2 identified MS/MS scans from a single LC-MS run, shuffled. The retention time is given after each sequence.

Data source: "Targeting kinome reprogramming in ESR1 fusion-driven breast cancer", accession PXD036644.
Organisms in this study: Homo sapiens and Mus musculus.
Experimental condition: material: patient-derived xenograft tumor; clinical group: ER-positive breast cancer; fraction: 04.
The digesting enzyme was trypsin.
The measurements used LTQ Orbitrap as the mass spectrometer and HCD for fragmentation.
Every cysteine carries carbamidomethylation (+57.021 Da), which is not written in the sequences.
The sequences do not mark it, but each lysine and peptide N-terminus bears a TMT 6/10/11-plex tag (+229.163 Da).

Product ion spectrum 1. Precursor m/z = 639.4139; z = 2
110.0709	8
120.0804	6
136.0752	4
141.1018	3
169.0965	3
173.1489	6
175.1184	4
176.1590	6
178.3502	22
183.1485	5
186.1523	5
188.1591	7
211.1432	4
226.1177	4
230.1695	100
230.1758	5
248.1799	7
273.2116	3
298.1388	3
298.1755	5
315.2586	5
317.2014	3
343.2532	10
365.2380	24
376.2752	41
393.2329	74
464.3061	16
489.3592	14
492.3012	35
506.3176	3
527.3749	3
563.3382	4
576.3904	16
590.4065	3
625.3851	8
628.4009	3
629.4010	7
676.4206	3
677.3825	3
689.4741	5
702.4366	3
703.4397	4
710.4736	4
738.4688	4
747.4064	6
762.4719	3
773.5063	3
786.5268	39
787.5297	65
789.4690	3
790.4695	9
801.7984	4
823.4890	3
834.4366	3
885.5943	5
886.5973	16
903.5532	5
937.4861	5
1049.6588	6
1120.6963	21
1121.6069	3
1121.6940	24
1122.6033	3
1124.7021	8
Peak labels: y1 at 376.28 | y2 at 489.36 | y3 at 576.39 | y4 at 689.47 | y5 at 786.53 | y6 at 885.59 | b1 at 393.23 | b2 at 492.30 | b4 at 702.44 | b5 at 789.47 | a1 at 365.24 | a2 at 464.31 | internal-PLS at 298.18 | immonium Y at 136.08 | whole tag at 230.17
Ranked matches:
1. YVPLSLK (prob. 99%)
tR = 71.7 min

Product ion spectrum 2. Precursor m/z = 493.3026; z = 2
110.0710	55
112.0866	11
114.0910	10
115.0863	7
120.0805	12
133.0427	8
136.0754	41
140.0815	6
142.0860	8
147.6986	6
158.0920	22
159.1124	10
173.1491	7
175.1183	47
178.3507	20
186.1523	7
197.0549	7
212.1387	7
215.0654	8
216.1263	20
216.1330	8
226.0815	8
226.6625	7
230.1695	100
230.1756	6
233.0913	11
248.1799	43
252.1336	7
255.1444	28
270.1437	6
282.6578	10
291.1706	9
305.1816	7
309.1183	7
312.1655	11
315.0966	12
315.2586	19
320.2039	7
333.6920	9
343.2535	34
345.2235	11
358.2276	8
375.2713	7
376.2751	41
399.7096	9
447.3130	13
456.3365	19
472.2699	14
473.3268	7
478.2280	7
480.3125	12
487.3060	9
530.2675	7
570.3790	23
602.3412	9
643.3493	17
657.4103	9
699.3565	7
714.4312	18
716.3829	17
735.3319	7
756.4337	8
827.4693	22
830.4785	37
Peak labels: y1 at 175.12 | y5 at 530.27 | y6 at 643.35 | b1 at 343.25 | b2 at 456.34 | b3 at 570.38 | b4 at 657.41 | b5 at 714.43 | y1-NH3 at 158.09 | y2-NH3 at 255.14 | y3-NH3 at 312.17 | a1 at 315.26 | immonium R-NH3 at 112.09 | whole tag at 230.17
Ranked matches:
1. IINSGPR (prob. 98%)
tR = 34.1 min